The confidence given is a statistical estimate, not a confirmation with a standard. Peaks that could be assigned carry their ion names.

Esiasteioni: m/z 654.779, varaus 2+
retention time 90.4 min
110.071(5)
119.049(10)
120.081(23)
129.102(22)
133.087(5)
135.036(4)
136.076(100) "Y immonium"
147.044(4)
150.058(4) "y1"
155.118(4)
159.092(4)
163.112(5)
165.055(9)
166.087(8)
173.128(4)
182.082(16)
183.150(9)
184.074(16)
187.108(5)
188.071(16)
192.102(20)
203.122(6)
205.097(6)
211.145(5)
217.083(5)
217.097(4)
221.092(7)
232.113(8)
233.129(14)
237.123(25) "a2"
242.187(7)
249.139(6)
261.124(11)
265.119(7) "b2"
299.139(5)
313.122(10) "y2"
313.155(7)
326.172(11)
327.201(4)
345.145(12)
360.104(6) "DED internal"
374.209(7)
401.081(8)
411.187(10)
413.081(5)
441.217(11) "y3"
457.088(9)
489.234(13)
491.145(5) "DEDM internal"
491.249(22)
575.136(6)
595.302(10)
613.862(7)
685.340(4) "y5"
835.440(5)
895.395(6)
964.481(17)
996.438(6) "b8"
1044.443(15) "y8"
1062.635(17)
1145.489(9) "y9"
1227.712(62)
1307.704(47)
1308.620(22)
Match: YTDEDMLKYM - firm
Modifications: none
Molecular formula: C57H85N11O20S2
Calculated monoisotopic mass: 1307.5414 Da
Explained intensity: 26%
Bond coverage: 6 of 9
Protein: Sterile alpha motif domain-containing protein 3 (SAMD3, Q8N6K7)
Species: Homo sapiens
Measured neutral mass: 1307.543 Da

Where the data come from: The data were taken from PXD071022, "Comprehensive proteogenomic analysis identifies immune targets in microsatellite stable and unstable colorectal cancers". The sample is from Homo sapiens. Digestion protocol: none (no protease). The experiment used Orbitrap Ascend as its mass spectrometer.